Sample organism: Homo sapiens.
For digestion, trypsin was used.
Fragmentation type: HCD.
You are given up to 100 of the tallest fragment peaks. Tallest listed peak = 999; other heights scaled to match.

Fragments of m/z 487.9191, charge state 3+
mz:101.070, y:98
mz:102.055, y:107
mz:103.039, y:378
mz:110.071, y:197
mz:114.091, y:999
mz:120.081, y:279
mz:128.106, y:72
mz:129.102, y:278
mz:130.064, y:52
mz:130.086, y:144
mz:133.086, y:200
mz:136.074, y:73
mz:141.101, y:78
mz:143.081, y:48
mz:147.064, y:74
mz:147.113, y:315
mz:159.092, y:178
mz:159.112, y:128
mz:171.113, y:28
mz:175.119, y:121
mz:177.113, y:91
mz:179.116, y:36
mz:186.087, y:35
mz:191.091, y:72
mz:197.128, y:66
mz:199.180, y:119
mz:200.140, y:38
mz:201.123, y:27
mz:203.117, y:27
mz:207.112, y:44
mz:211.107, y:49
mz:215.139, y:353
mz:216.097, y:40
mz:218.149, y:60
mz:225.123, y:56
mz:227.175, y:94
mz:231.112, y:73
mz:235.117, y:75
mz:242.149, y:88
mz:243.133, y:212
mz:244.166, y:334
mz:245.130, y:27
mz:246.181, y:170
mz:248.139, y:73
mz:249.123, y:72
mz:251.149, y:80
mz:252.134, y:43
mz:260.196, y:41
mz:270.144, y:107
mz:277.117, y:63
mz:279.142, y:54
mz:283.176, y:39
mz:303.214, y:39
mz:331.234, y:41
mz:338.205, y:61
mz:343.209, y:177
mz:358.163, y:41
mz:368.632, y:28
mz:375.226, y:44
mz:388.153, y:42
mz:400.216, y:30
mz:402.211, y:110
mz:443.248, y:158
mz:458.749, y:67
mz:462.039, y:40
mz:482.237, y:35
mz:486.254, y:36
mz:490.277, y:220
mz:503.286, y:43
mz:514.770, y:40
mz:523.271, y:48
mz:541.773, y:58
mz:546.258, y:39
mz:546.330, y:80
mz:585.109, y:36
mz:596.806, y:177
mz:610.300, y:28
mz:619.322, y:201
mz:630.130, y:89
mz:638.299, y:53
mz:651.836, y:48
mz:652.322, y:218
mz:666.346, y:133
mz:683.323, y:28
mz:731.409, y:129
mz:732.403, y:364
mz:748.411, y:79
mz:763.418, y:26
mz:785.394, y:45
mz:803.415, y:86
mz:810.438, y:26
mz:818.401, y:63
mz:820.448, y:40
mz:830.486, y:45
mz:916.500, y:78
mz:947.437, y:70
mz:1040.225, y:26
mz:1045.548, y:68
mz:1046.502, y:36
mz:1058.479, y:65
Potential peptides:
1. (ac)-VQFELHYQEVK (0.99)
Modifications: acetylation on the N-terminus; Elemental formula: C68H100N16O20; Calculated monoisotopic mass: 1460.7300 Da; Mass error: +3.8 ppm; Share of listed intensity explained: 40%; From protein: Inter-alpha-trypsin inhibitor heavy chain H2 (ITIH2, P19823); Neutral mass: 1460.735 Da; Stretches of unproven order: V1-Q2
Peak annotations:
147.11: y1
246.18: y2
375.23: y3
503.29: y4
666.35: y5
803.42: y6
402.21: y6²⁺
916.50: y7
458.75: y7²⁺
1045.55: y8
523.27: y8²⁺
596.81: y9²⁺
270.14: b2
546.26: b4
129.10: y1-H2O
130.09: y1-NH3
486.25: y4-NH3
785.39: y6-H2O
651.84: y10-H2O²⁺
652.32: y10-NH3²⁺
252.13: b2-H2O
114.09: a1
242.15: a2
482.24: parent-NH3³⁺
101.07: imm. Q
102.06: imm. E
110.07: imm. H
120.08: imm. F
136.07: imm. Y